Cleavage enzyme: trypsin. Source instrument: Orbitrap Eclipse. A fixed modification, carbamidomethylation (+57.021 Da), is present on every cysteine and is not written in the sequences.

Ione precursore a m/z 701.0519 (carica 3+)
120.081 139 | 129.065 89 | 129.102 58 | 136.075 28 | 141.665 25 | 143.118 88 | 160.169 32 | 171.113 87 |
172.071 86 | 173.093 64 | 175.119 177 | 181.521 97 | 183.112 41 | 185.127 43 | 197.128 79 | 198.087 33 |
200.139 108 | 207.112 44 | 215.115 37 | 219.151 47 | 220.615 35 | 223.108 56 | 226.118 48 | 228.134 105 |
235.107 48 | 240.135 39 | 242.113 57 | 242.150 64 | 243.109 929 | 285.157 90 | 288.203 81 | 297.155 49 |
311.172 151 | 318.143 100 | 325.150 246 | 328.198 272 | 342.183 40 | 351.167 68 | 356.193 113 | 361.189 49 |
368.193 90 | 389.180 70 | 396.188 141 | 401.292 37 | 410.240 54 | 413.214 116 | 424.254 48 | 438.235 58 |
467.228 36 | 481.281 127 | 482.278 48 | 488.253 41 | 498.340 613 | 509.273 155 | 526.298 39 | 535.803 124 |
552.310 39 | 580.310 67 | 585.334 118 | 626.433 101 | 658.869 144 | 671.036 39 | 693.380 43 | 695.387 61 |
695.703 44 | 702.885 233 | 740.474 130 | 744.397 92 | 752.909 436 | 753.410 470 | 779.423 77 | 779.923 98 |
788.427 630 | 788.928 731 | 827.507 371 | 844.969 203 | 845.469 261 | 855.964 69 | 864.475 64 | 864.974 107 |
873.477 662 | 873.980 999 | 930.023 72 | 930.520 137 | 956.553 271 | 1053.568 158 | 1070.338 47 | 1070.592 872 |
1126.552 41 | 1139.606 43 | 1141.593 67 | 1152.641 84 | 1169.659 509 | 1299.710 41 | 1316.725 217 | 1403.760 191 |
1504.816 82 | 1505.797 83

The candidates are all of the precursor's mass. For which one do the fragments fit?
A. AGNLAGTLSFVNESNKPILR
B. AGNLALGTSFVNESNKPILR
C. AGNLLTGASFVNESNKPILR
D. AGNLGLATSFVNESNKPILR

AGNLGLATSFVNESNKPILR, option D.

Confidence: confident
Peak annotations: 120.081 is imm. F, 129.065 is b2, 143.118 is int LG-28, 171.113 is int LG, 172.071 is int GN, 173.093 is int AT, 175.119 is y1, 185.127 is int LA, 200.139 is int NL-28, 207.112 is int SF-28, 215.115 is a3, 228.134 is int NL, 235.107 is int SF, 242.150 is int GLA, 243.109 is b3, 285.157 is int GNL, 288.203 is y2, 328.198 is a4, 356.193 is b4, 361.189 is int FVN, 396.188 is b5-17, 401.292 is y3, 413.214 is b5, 498.340 is y4, 509.273 is b6-17, 526.298 is b6, 535.803 is y9^2, 580.310 is b7-17, 585.334 is y10^2, 626.433 is y5, 658.869 is y11^2, 693.380 is y12-18^2, 740.474 is y6, 744.397 is y13-17^2, 752.909 is y13^2, 753.410 is y13^2 iso1, 779.423 is y14-18^2, 779.923 is y14-17^2, 788.427 is y14^2, 788.928 is y14^2 iso1, 827.507 is y7, 844.969 is y15^2, 845.469 is y15^2 iso1, 864.475 is y16-18^2, 864.974 is y16-17^2, 873.477 is y16^2, 873.980 is y16^2 iso1, 930.023 is y17^2, 930.520 is y17^2 iso1, 956.553 is y8, 1053.568 is y9-17, 1070.592 is y9, 1152.641 is y10-17, 1169.659 is y10, 1299.710 is y11-17, 1316.725 is y11, 1403.760 is y12, 1504.816 is y13